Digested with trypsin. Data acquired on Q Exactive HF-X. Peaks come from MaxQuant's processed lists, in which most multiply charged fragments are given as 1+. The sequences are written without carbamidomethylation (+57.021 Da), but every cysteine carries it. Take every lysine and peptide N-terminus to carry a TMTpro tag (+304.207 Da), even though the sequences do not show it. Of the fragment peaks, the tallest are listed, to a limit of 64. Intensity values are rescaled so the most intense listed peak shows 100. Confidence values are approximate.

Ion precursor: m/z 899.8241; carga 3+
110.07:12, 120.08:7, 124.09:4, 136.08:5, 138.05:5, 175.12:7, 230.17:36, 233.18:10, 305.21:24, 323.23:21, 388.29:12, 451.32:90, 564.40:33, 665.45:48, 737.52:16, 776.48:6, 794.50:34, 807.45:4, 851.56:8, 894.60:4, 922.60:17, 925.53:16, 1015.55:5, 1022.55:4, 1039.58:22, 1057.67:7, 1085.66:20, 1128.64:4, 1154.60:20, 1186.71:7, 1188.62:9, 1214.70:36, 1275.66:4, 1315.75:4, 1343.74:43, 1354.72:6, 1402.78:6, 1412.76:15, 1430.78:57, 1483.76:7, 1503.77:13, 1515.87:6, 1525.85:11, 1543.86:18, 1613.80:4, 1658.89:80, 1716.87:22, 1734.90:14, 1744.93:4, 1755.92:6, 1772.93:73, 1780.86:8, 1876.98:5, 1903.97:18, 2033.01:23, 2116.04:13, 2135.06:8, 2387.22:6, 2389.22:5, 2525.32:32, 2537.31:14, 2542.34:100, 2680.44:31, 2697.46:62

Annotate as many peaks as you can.
451.32: y1; 564.40: y2; 665.45: y3; 794.50: y4; 925.53: y5; 1039.58: y6; 1154.60: y7; 1354.72: y9; 1483.76: y10; 737.52: b1; 851.56: b2; 922.60: b3; 1085.66: b4; 1214.70: b5; 1343.74: b6; 1430.78: b7; 1543.86: b8; 1658.89: b9; 1772.93: b10; 1903.97: b11; 2033.01: b12; 776.48: y4-18; 1022.55: y6-17; 1412.76: b7-18; 1525.85: b8-18; 1755.92: b10-17; 2116.04: b13-18; 894.60: a3; 1057.67: a4; 1186.71: a5; 1315.75: a6; 1402.78: a7; 1515.87: a8; 1744.93: a10; 2697.46: parent; 136.08: imm Y; 305.21: whole tag

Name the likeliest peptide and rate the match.
KNAYEESLDNMETLK (confidence 99%)

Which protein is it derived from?
Myosin heavy chain, cardiac muscle isoform isoform X3 (LOC103050634, A0A9F2QWV4), residues 1575 to 1589.

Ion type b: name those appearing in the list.
b1, b2, b3, b4, b5, b6, b7, b8, b9, b10, b11 and b12.

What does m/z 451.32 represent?
m/z 451.32 is y1: the last residue (K), charge 1+.

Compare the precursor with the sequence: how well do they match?
Theory gives m/z 899.8244; the error is then -0.3 ppm.